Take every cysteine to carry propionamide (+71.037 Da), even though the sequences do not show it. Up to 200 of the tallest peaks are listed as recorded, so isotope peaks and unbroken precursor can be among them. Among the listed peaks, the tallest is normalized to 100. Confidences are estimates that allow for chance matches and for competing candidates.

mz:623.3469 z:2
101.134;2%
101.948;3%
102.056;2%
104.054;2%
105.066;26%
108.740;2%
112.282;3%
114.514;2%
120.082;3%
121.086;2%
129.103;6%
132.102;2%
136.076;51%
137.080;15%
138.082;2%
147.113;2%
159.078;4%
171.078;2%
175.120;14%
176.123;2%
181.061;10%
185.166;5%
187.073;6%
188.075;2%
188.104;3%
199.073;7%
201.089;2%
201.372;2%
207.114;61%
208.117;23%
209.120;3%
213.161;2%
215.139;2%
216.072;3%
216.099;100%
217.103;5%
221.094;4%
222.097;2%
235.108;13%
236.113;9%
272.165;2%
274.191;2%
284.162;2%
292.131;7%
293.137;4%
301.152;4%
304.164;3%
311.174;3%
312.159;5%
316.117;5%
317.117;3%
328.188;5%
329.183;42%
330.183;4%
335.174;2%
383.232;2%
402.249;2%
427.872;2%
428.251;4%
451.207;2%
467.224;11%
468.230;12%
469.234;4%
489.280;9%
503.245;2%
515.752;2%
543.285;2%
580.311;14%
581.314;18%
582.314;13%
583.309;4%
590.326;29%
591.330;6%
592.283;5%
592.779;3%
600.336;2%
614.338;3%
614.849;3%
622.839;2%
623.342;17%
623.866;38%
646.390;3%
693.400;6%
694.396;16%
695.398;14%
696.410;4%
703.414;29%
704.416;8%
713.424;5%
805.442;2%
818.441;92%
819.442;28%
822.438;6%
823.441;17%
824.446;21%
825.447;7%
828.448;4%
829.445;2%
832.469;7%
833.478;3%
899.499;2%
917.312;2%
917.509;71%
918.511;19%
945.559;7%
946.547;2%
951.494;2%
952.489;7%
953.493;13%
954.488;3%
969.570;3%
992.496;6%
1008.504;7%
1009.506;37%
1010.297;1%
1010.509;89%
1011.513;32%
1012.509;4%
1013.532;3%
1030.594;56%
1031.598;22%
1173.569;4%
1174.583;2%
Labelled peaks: 175.120: y1 | 274.191: y2 | 402.249: y3 | 489.280: y4 | 590.326: y5 | 703.414: y6 | 818.441: y7 | 917.509: y8 | 1030.594: y9 | 216.099: b2 | 329.183: b3 | 428.251: b4 | 543.285: b5 | 899.499: y8-18 | 199.073: b2-17 | 311.174: b3-18 | 312.159: b3-17 | 188.104: a2 | 614.338: parent-18^2+ | 623.342: parent^2+ | 185.166: internal LV-28 | 213.161: internal LV | 215.139: internal IT | 328.188: internal LVD | 176.123: y1 isotope | 217.103: b2 isotope | 330.183: b3 isotope | 591.330: y5 isotope | 704.416: y6 isotope | 819.442: y7 isotope | 918.511: y8 isotope | 1031.598: y9 isotope
Peptide: SQLVDITSQVR (high, 99%)
Mods: none
Share of listed intensity explained: 44%
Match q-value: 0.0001
Precursor neutral mass: 1244.679 Da
Probably co-isolated: AYGEEIIYER (2+), giving 235.108: b2 | 292.131: b3 | 304.164: y2 | 467.224: y3 | 580.311: y4 | 693.400: y5 | 822.438: y6 | 1008.504: y8

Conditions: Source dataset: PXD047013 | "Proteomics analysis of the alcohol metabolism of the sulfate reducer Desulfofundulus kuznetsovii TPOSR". Source species: Desulfofundulus sp. TPOSR. Recorded for this sample: strain: TPOSR (DSM 110707); genome: GCF_011393055.1; material: cells; treatment: lactate (20 mM) as electron donor; time: mid-exponential phase. Protease: trypsin. Instrument: Orbitrap Exploris 480; fragmentation: HCD.